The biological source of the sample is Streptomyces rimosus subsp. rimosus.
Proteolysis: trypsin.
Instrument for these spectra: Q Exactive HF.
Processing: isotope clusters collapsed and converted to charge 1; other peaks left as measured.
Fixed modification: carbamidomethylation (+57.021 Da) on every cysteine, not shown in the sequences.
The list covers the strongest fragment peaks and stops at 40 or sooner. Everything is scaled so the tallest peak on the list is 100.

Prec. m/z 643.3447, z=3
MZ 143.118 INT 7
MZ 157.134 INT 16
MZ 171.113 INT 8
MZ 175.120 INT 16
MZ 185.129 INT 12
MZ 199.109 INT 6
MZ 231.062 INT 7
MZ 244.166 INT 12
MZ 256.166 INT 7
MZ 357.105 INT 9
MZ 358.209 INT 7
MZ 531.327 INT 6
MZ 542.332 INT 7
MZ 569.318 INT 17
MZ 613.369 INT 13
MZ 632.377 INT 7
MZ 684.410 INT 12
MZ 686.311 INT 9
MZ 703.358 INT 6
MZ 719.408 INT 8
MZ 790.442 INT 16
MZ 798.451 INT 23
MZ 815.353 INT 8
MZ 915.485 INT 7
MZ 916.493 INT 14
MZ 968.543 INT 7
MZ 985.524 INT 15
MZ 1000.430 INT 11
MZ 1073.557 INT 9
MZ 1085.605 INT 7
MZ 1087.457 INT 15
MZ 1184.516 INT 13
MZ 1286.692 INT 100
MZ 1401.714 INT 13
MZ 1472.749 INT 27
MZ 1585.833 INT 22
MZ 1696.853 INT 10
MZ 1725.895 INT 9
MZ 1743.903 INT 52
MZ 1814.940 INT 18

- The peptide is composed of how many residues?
  20 residues long.

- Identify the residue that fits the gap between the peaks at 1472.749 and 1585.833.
  The step is 113.084; leucine or isoleucine (L/I) has residue mass 113.084 and matches it.

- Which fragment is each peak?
  m/z 175.12: y(1)
m/z 531.33: y(5)
m/z 632.38: y(6)
m/z 719.41: y(7)
m/z 790.44: y(8)
m/z 1073.56: y(11)
m/z 1401.71: y(14)
m/z 1472.75: y(15)
m/z 1585.83: y(16)
m/z 1743.90: y(18)
m/z 1814.94: y(19)
m/z 185.13: b(2)
m/z 1725.90: y(18)-H2O
m/z 157.13: a(2)

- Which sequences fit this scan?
  LAGTLAGRDPADASTATALR
Match confidence: confident, 99%

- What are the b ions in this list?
  b2.